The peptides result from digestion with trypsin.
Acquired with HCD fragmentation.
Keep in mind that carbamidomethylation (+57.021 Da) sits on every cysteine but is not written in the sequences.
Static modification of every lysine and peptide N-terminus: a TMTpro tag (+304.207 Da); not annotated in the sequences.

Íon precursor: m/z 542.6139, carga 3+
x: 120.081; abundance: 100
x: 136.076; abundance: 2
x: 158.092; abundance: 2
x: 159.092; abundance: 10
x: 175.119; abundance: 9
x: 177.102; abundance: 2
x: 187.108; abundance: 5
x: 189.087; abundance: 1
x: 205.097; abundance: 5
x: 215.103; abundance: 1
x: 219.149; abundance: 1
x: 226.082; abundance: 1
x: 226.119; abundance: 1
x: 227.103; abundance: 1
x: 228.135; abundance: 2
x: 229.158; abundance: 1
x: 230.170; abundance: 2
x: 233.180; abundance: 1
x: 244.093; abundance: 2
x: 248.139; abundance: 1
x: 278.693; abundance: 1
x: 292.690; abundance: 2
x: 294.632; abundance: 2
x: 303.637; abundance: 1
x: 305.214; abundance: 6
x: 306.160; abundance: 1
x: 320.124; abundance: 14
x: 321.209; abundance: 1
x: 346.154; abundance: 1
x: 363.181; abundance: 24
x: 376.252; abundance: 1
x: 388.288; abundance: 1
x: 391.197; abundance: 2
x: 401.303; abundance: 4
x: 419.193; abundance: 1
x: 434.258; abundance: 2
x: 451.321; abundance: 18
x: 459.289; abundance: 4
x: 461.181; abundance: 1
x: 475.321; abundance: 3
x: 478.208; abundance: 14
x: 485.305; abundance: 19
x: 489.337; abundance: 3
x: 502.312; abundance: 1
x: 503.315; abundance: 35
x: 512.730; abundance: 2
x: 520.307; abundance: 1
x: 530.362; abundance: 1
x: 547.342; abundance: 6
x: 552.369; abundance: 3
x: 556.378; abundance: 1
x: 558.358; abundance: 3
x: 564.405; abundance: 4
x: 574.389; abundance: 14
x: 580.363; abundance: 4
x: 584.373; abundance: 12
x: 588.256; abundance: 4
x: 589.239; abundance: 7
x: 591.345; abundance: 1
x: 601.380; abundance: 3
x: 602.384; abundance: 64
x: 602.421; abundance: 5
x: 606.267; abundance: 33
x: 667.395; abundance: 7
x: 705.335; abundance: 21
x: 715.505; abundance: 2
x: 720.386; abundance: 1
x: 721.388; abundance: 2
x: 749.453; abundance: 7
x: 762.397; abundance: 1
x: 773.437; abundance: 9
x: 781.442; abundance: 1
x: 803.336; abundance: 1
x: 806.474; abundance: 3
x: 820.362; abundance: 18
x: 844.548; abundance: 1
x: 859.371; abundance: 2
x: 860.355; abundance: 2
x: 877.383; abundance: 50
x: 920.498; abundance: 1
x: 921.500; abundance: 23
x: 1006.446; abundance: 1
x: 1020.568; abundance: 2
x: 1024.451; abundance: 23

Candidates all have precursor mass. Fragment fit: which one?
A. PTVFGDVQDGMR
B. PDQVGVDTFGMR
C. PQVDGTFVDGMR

Pick A, PTVFGDVQDGMR.

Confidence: firm, 99%
Peak labels: 120.081 = immonium F | 158.092 = y1-17 | 175.119 = y1 | 177.102 = int(FG-28) | 187.108 = int(DV-28) | 205.097 = int(FG) | 215.103 = int(DV) | 228.135 = int(VQ) | 244.093 = int(QD) | 294.632 = y5-18^2 | 303.637 = y5^2 | 305.214 = tag ion | 306.160 = y2 | 320.124 = int(FGD) | 346.154 = y3-17 | 363.181 = y3 | 419.193 = int(VFGD) | 461.181 = y4-17 | 475.321 = a2 | 478.208 = y4 | 485.305 = b2-18 | 503.315 = b2 | 512.730 = y9^2 | 574.389 = a3 | 584.373 = b3-18 | 588.256 = y5-18 | 589.239 = y5-17 | 602.384 = b3 | 606.267 = y5 | 705.335 = y6 | 749.453 = b4 | 803.336 = y7-17 | 806.474 = b5 | 820.362 = y7 | 859.371 = y8-18 | 860.355 = y8-17 | 877.383 = y8 | 921.500 = b6 | 1006.446 = y9-18 | 1020.568 = b7 | 1024.451 = y9